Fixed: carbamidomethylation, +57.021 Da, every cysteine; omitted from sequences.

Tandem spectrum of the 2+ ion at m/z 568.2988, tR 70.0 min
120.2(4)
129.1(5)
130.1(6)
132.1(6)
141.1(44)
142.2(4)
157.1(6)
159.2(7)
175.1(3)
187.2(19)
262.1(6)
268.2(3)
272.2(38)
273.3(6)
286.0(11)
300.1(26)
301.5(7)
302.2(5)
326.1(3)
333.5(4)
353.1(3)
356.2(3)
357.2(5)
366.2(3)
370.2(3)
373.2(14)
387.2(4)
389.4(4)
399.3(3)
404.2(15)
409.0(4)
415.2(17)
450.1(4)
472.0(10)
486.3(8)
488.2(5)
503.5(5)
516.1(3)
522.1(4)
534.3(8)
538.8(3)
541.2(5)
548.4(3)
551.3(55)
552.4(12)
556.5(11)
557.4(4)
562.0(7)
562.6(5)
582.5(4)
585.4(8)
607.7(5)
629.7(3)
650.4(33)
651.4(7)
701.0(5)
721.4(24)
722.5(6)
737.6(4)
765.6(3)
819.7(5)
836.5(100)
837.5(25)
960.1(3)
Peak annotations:
y1 175.1
y4 404.2
y5 551.3
y6 650.4
y7 721.4
y8 836.5
b2 300.1
b3 415.2
b4 486.3
b5 585.4
y5-NH3 534.3
a2 272.2
Imm-F 120.2
Imm-W 159.2
y5+i 552.4
y6+i 651.4
y7+i 722.5
y8+i 837.5
Candidate: LWDAVFAASR [99%]
Elemental formula: C53H78N14O14 | Calculated mass: 1134.5822 Da | Intensity explained: 58% | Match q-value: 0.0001 | Protein: Aminopeptidase (TK0001_2231, A0A2N9ANG4) | Position in protein: 177-186 | Species: Methylorubrum extorquens | Neutral mass: 1134.583 Da | Order not shown by the fragments: L1-W2, A7-S9

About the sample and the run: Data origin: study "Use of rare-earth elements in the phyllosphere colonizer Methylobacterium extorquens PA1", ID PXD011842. The origin of the sample is Methylorubrum extorquens PA1. Experimental condition: strain: PA1; material: bacterial cells; setting: in planta (Arabidopsis thaliana phyllosphere). The protein sample was treated with trypsin for digestion. Acquisition details: instrument Orbitrap Fusion, fragmentation HCD. Fragment masses are of low resolution, good to about 0.5 m/z.